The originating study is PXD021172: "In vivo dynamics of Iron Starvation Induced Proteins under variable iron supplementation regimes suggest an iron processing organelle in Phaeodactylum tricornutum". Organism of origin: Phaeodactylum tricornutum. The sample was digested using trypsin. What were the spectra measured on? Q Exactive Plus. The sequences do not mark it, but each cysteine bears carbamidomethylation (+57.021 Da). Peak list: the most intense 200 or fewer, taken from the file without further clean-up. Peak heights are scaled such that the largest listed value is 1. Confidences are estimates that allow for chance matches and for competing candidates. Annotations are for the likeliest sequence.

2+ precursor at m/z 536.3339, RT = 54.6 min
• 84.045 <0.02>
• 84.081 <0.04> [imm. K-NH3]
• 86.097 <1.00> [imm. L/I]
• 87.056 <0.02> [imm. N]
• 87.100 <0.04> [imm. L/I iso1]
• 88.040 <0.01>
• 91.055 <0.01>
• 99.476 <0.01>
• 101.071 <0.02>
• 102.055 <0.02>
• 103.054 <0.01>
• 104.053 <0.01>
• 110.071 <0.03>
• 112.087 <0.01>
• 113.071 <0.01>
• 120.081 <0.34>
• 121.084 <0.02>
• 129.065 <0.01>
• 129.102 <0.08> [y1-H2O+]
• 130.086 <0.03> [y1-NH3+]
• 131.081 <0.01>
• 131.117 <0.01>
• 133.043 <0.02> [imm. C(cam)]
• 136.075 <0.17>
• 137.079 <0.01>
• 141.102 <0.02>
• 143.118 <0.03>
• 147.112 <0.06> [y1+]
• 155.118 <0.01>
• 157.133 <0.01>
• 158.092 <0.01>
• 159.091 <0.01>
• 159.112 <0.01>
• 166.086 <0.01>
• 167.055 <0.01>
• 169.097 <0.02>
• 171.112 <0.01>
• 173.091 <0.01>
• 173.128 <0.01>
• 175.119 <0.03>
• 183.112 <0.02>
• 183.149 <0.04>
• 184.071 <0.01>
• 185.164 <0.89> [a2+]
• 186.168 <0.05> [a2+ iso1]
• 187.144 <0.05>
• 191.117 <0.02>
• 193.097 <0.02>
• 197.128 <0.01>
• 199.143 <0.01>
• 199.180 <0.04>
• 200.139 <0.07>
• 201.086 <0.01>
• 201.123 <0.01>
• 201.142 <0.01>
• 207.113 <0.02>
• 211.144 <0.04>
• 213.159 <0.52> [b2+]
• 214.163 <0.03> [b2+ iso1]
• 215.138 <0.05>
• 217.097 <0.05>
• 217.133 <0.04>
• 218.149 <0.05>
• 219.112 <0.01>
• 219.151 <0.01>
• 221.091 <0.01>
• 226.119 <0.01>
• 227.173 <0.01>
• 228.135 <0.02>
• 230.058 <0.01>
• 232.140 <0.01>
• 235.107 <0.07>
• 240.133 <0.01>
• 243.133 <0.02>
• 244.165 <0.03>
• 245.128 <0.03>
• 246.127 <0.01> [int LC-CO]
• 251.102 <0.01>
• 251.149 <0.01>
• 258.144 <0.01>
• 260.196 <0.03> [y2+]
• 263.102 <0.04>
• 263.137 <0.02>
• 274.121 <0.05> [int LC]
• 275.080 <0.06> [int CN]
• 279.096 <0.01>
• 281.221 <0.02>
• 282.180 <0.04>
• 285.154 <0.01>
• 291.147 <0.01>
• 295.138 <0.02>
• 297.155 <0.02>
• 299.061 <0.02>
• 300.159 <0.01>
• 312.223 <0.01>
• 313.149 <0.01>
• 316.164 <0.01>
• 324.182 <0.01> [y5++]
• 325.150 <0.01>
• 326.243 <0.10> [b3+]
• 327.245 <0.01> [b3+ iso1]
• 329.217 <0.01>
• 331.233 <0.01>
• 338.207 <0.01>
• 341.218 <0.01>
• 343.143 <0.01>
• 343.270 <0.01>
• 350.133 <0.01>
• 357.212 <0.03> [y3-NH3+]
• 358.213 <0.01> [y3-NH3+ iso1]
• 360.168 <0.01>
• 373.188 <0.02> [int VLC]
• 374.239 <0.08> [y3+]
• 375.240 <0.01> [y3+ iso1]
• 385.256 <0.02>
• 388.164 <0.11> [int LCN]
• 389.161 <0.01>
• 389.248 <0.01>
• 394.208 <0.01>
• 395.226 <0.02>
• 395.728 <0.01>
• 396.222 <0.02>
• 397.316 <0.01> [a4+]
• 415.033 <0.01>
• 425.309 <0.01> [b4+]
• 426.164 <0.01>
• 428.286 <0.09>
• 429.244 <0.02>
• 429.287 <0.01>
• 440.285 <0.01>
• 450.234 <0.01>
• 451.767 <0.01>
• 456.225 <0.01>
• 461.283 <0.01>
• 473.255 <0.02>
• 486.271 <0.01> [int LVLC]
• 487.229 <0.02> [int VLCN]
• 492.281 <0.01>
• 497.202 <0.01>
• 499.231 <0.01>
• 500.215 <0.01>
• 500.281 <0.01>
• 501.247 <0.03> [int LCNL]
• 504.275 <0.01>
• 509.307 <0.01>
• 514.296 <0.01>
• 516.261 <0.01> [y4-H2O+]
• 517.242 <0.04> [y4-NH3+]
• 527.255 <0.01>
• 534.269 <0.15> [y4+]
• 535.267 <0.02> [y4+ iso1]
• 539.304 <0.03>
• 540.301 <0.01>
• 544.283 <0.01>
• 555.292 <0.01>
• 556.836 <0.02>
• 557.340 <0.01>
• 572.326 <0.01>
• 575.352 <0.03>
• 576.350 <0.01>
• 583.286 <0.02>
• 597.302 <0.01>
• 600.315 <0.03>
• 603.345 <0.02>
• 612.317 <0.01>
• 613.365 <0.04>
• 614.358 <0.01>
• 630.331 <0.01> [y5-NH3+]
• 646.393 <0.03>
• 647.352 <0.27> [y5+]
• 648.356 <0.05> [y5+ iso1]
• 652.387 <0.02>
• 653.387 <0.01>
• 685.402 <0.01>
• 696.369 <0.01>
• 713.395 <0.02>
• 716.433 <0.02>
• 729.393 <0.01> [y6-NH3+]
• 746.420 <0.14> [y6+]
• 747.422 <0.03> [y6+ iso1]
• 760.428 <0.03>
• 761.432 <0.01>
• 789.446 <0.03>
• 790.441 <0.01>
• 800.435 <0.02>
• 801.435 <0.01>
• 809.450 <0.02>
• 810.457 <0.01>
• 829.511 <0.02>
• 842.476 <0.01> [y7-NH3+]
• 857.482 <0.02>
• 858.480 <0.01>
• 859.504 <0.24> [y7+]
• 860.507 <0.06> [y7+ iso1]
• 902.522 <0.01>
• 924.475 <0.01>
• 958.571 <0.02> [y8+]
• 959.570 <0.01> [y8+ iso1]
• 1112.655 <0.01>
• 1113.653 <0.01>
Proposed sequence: LVLVLCNLK
Probability: 99%
Formula: C49H90N12O12S
Intensity explained: 61%
Cleavages seen: 8 of 8
Observed mass: 1070.653 Da
Order taken from the database: none
Likely co-fragmented peptide: NLPAGSVVGYAPLIHIGLHGR, 4+, precursor 536.06. Ions: y1+ 175.12, b2+ 228.14, y2+ 232.14, b4+ 396.22, y5+ 539.30, y6+ 652.39, y7+ 789.45